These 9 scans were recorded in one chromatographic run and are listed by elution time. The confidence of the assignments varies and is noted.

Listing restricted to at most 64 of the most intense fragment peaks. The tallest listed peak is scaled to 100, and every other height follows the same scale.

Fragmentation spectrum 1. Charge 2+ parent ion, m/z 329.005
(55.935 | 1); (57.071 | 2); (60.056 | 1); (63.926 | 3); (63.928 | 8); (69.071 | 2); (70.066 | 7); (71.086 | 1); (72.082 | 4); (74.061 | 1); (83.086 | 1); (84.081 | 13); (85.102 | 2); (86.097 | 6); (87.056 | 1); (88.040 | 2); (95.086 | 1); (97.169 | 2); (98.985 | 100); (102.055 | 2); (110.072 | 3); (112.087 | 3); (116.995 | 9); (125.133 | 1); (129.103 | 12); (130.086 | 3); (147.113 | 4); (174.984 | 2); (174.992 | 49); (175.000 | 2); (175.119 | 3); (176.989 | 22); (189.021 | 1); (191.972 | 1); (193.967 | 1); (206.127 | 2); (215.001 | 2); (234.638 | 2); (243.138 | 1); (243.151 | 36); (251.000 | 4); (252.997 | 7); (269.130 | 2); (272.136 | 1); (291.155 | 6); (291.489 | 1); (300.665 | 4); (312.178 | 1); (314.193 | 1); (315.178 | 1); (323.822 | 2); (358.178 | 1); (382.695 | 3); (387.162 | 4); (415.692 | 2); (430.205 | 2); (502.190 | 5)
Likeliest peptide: unknown

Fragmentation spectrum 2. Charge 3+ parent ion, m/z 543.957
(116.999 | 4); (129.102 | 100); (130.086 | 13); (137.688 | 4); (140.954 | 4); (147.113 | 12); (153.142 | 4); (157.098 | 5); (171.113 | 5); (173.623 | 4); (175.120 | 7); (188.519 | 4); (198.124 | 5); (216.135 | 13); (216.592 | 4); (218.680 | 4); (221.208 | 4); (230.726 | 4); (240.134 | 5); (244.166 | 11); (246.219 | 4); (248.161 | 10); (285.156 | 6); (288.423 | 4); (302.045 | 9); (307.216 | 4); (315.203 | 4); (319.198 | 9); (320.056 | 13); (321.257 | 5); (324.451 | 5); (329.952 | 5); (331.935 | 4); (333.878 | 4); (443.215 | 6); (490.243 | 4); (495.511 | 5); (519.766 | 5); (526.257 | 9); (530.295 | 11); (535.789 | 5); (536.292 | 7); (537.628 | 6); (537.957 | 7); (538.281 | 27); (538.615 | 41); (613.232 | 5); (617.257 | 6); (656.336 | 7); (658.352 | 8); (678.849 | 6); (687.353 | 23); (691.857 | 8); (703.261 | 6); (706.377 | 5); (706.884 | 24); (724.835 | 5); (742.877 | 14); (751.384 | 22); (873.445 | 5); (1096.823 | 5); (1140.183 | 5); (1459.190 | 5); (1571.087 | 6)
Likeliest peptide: KQQAAEREEQLATK, 0.90
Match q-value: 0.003
Taxon: Drosophila melanogaster
Marked peaks:
(116.999 | 4) = ?; (129.102 | 100) = y1-18; (130.086 | 13) = y1-17; (137.688 | 4) = ?; (140.954 | 4) = ?; (147.113 | 12) = y1; (153.142 | 4) = ?; (157.098 | 5) = ?; (171.113 | 5) = ?; (173.623 | 4) = ?; (175.120 | 7) = ?; (188.519 | 4) = ?; (198.124 | 5) = ?; (216.135 | 13) = ?; (216.592 | 4) = ?; (218.680 | 4) = ?; (221.208 | 4) = ?; (230.726 | 4) = ?; (240.134 | 5) = b2-17; (244.166 | 11) = ?; (246.219 | 4) = ?; (248.161 | 10) = y2; (285.156 | 6) = ?; (288.423 | 4) = ?; (302.045 | 9) = ?; (307.216 | 4) = ?; (315.203 | 4) = ?; (319.198 | 9) = y3; (320.056 | 13) = ?; (321.257 | 5) = ?; (324.451 | 5) = ?; (329.952 | 5) = ?; (331.935 | 4) = ?; (333.878 | 4) = ?; (443.215 | 6) = ?; (490.243 | 4) = ?; (495.511 | 5) = ?; (519.766 | 5) = ?; (526.257 | 9) = ?; (530.295 | 11) = ?; (535.789 | 5) = ?; (536.292 | 7) = ?; (537.628 | 6) = ?; (537.957 | 7) = p-18(3+); (538.281 | 27) = p-17(3+); (538.615 | 41) = p-17(3+) isotope; (613.232 | 5) = ?; (617.257 | 6) = ?; (656.336 | 7) = b6; (658.352 | 8) = ?; (678.849 | 6) = ?; (687.353 | 23) = y12(2+); (691.857 | 8) = b12(2+); (703.261 | 6) = ?; (706.377 | 5) = ?; (706.884 | 24) = ?; (724.835 | 5) = ?; (742.877 | 14) = y13-17(2+); (751.384 | 22) = y13(2+); (873.445 | 5) = ?; (1096.823 | 5) = ?; (1140.183 | 5) = ?; (1459.190 | 5) = ?; (1571.087 | 6) = ?
Likely co-fragmented peptide: SKVDKPVTNGAPNATK, 3+, precursor 542.97. Ions: b2 216.135, b3 315.203, y5 530.295, y7 658.352, y9 873.445

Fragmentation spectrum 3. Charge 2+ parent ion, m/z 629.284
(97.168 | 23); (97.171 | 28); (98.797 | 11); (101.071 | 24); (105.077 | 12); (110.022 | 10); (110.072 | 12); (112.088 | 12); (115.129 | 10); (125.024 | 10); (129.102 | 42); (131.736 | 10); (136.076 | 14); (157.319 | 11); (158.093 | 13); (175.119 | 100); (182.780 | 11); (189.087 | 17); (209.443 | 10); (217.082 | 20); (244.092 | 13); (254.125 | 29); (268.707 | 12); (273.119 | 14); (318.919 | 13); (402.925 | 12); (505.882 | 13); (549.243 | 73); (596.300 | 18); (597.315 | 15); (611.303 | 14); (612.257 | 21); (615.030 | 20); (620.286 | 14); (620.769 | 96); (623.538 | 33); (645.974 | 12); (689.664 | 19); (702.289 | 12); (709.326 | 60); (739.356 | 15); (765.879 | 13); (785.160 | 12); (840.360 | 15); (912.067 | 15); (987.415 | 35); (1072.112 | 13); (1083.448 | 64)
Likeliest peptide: NRYDQYQDR, 0.65
Marked peaks:
(97.168 | 23) = ?; (97.171 | 28) = ?; (98.797 | 11) = ?; (101.071 | 24) = imm(Q); (105.077 | 12) = ?; (110.022 | 10) = ?; (110.072 | 12) = ?; (112.088 | 12) = imm(R-17); (115.129 | 10) = ?; (125.024 | 10) = ?; (129.102 | 42) = ?; (131.736 | 10) = ?; (136.076 | 14) = imm(Y); (157.319 | 11) = ?; (158.093 | 13) = y1-17; (175.119 | 100) = y1; (182.780 | 11) = ?; (189.087 | 17) = ?; (209.443 | 10) = ?; (217.082 | 20) = ?; (244.092 | 13) = internal-DQ; (254.125 | 29) = b2-17; (268.707 | 12) = ?; (273.119 | 14) = y2-17; (318.919 | 13) = ?; (402.925 | 12) = ?; (505.882 | 13) = ?; (549.243 | 73) = b4; (596.300 | 18) = ?; (597.315 | 15) = ?; (611.303 | 14) = ?; (612.257 | 21) = ?; (615.030 | 20) = ?; (620.286 | 14) = ?; (620.769 | 96) = p-17(2+); (623.538 | 33) = ?; (645.974 | 12) = ?; (689.664 | 19) = ?; (702.289 | 12) = ?; (709.326 | 60) = y5; (739.356 | 15) = ?; (765.879 | 13) = ?; (785.160 | 12) = ?; (840.360 | 15) = b6; (912.067 | 15) = ?; (987.415 | 35) = y7; (1072.112 | 13) = ?; (1083.448 | 64) = b8

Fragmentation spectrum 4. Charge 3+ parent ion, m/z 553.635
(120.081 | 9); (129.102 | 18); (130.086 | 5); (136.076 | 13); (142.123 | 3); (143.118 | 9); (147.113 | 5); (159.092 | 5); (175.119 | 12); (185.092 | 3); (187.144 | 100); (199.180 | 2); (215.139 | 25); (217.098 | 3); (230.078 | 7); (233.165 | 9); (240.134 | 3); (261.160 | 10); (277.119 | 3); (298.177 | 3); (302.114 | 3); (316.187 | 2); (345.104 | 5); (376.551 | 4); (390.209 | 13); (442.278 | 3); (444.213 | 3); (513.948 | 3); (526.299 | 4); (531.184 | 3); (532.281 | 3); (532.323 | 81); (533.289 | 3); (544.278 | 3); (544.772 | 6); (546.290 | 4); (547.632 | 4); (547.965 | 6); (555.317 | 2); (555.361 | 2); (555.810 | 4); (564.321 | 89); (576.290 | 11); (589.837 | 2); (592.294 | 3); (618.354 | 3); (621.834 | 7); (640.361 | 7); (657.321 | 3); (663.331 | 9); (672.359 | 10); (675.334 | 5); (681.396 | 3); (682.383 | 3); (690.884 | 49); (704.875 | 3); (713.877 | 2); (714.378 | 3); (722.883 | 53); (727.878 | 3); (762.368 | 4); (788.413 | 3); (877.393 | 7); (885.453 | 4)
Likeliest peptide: TLTTDPM[Oxidation]PTQILRR, 0.90
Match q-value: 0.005
Taxon: Drosophila melanogaster
Marked peaks:
(120.081 | 9) = ?; (129.102 | 18) = ?; (130.086 | 5) = ?; (136.076 | 13) = ?; (142.123 | 3) = ?; (143.118 | 9) = ?; (147.113 | 5) = ?; (159.092 | 5) = ?; (175.119 | 12) = y1; (185.092 | 3) = ?; (187.144 | 100) = a2; (199.180 | 2) = ?; (215.139 | 25) = b2; (217.098 | 3) = ?; (230.078 | 7) = ?; (233.165 | 9) = ?; (240.134 | 3) = ?; (261.160 | 10) = ?; (277.119 | 3) = ?; (298.177 | 3) = b3-18; (302.114 | 3) = ?; (316.187 | 2) = b3; (345.104 | 5) = ?; (376.551 | 4) = ?; (390.209 | 13) = ?; (442.278 | 3) = y7(2+); (444.213 | 3) = ?; (513.948 | 3) = ?; (526.299 | 4) = ?; (531.184 | 3) = ?; (532.281 | 3) = ?; (532.323 | 81) = y9-64(2+); (533.289 | 3) = ?; (544.278 | 3) = ?; (544.772 | 6) = ?; (546.290 | 4) = ?; (547.632 | 4) = p-18(3+); (547.965 | 6) = p-18(3+) isotope; (555.317 | 2) = y9-18(2+); (555.361 | 2) = ?; (555.810 | 4) = y9-17(2+); (564.321 | 89) = y9(2+); (576.290 | 11) = ?; (589.837 | 2) = y10-64(2+); (592.294 | 3) = ?; (618.354 | 3) = ?; (621.834 | 7) = y10(2+); (640.361 | 7) = y11-64(2+); (657.321 | 3) = ?; (663.331 | 9) = ?; (672.359 | 10) = y11(2+); (675.334 | 5) = ?; (681.396 | 3) = ?; (682.383 | 3) = ?; (690.884 | 49) = y12-64(2+); (704.875 | 3) = ?; (713.877 | 2) = y12-18(2+); (714.378 | 3) = y12-18(2+) isotope; (722.883 | 53) = y12(2+); (727.878 | 3) = ?; (762.368 | 4) = ?; (788.413 | 3) = ?; (877.393 | 7) = ?; (885.453 | 4) = ?

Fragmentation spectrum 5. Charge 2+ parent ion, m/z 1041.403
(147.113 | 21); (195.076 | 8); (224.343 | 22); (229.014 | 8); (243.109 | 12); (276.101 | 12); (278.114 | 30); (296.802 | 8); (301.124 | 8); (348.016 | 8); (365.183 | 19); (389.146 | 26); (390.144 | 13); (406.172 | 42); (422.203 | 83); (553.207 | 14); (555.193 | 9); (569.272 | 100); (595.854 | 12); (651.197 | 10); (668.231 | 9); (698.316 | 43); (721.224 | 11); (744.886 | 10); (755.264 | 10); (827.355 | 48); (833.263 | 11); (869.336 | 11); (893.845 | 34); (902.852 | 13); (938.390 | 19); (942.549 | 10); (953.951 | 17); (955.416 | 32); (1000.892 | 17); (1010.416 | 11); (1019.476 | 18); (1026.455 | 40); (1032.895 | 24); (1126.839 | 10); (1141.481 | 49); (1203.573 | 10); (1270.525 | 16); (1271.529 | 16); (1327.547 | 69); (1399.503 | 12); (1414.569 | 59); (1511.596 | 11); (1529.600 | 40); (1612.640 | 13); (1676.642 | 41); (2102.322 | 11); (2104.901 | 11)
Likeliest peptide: unidentified

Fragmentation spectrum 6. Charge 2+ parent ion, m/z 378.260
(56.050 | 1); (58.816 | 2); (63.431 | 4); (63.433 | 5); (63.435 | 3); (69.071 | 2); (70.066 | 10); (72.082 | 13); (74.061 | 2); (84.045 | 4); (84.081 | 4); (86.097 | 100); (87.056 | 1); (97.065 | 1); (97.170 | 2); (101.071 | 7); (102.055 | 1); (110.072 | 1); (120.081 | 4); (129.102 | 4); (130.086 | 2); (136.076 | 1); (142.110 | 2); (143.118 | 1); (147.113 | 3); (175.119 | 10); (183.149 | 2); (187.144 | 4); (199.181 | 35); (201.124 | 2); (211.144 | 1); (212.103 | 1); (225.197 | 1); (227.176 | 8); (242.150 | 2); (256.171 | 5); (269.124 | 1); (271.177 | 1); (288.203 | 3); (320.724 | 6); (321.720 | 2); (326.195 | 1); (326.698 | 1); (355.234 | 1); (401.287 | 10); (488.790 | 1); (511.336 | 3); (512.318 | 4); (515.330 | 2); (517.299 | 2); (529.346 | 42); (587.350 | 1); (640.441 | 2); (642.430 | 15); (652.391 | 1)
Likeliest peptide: LLAAVLR, 0.10; LLAAVIR, 0.10
I/L variants: identical fragment masses.
Marked peaks (top candidate):
(56.050 | 1) = ?; (58.816 | 2) = ?; (63.431 | 4) = ?; (63.433 | 5) = ?; (63.435 | 3) = ?; (69.071 | 2) = ?; (70.066 | 10) = ?; (72.082 | 13) = imm(V); (74.061 | 2) = ?; (84.045 | 4) = ?; (84.081 | 4) = ?; (86.097 | 100) = imm(L/I); (87.056 | 1) = ?; (97.065 | 1) = ?; (97.170 | 2) = ?; (101.071 | 7) = ?; (102.055 | 1) = ?; (110.072 | 1) = ?; (120.081 | 4) = ?; (129.102 | 4) = ?; (130.086 | 2) = ?; (136.076 | 1) = ?; (142.110 | 2) = ?; (143.118 | 1) = ?; (147.113 | 3) = ?; (175.119 | 10) = y1; (183.149 | 2) = ?; (187.144 | 4) = ?; (199.181 | 35) = a2; (201.124 | 2) = ?; (211.144 | 1) = ?; (212.103 | 1) = ?; (225.197 | 1) = ?; (227.176 | 8) = b2; (242.150 | 2) = internal-AAV; (256.171 | 5) = ?; (269.124 | 1) = ?; (271.177 | 1) = y2-17; (288.203 | 3) = y2; (320.724 | 6) = ?; (321.720 | 2) = y6(2+); (326.195 | 1) = ?; (326.698 | 1) = ?; (355.234 | 1) = internal-LAAV; (401.287 | 10) = ?; (488.790 | 1) = ?; (511.336 | 3) = ?; (512.318 | 4) = y5-17; (515.330 | 2) = ?; (517.299 | 2) = ?; (529.346 | 42) = y5; (587.350 | 1) = ?; (640.441 | 2) = ?; (642.430 | 15) = y6; (652.391 | 1) = ?

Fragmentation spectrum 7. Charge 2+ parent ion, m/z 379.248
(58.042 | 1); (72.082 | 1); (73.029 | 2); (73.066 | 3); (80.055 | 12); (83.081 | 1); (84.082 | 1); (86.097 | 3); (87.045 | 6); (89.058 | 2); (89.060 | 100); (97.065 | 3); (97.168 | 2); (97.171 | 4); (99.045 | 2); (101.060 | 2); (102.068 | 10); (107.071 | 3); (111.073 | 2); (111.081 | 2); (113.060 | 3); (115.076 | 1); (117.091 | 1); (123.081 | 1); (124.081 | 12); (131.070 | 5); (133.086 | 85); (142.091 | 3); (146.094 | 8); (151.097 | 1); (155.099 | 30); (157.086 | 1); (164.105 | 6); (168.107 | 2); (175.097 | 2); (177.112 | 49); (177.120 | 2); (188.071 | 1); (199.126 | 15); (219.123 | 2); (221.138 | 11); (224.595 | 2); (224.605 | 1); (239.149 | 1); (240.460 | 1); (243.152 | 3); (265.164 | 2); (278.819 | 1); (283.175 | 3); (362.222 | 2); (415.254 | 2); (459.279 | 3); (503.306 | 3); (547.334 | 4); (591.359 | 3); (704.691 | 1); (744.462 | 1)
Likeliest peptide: unknown

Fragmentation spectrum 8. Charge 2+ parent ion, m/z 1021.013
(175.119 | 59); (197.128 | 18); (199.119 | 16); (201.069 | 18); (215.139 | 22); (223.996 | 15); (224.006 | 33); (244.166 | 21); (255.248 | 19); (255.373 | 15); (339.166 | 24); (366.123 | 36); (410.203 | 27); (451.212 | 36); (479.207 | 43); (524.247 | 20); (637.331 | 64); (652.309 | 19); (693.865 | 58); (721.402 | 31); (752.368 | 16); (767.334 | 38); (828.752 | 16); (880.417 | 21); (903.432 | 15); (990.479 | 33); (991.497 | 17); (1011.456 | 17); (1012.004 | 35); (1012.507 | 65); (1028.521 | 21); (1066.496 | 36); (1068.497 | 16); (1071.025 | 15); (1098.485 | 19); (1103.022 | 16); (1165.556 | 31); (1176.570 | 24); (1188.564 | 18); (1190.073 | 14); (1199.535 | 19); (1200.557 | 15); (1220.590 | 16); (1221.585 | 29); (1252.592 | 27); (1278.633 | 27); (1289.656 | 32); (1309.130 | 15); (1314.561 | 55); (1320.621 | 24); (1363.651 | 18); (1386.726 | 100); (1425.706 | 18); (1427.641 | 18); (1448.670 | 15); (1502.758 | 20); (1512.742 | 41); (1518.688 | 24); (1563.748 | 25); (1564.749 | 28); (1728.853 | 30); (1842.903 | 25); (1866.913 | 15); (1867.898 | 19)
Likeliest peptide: no confident match

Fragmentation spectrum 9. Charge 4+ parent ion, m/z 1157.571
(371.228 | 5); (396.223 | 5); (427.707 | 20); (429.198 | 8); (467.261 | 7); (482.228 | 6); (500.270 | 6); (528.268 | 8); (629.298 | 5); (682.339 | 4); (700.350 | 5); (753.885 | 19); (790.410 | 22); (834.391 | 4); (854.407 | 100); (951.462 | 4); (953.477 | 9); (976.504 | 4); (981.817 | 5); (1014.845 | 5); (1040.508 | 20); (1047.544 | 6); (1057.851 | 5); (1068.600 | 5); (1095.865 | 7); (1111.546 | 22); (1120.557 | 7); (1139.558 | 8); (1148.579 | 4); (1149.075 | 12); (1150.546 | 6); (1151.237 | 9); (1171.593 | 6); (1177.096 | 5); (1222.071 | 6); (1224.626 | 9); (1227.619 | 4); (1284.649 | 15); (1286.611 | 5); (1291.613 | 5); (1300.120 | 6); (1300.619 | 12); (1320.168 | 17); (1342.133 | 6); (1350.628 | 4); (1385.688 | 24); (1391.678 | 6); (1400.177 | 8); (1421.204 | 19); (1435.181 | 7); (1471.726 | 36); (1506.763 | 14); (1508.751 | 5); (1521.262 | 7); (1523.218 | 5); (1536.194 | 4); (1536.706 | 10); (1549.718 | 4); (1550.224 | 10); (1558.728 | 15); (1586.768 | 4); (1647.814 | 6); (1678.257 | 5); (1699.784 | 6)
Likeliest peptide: no peptide assigned

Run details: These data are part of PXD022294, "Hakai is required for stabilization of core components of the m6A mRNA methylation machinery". In terms of species, the sample is from Drosophila melanogaster. Proteins were cut into peptides with trypsin. MS instrument: Q Exactive Plus | fragmentation: HCD.